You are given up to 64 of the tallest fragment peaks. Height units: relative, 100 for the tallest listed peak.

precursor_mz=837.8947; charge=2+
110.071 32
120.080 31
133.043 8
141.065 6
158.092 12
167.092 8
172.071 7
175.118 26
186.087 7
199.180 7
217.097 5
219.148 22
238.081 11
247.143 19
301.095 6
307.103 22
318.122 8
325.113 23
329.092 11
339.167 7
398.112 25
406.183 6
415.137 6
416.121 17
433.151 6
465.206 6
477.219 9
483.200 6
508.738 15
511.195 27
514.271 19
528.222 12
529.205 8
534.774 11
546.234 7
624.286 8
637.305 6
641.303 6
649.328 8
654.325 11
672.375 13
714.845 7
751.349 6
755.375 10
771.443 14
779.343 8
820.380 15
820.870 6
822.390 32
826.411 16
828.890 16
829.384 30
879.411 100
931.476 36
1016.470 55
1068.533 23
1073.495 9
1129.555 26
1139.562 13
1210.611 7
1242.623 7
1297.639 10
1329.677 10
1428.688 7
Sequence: (cam)-QC(cam)SILHGPTFAAC(cam)R, 75%
Peaks accounted for: 879.41 y8; 1016.47 y9; 110.07 imm(H); 822.39 y7; 120.08 imm(F); 829.38 p-NH3 2+; 175.12 y1; 1129.56 y10; 416.12 b3-NH3; 828.89 p-H2O 2+; 508.74 y9 2+; 158.09 a1; 528.22 b4-H2O; 329.09 b2-NH3; 1329.68 y12; 477.22 y4; 318.12 a2; 133.04 imm(C(cam)); 779.34 b6-NH3; 529.21 b4-NH3; 624.29 y5; 546.23 b4; 186.09 b1; 1242.62 y11; 433.15 b3; 406.18 y3; 415.14 b3-H2O; 641.30 b5-H2O

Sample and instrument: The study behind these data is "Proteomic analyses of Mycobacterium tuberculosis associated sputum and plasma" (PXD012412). The study's record names Mycobacterium tuberculosis and Homo sapiens. Conditions of this sample: extract: FASP tryptic digest. Protease used: trypsin. Acquired on Q Exactive with HCD.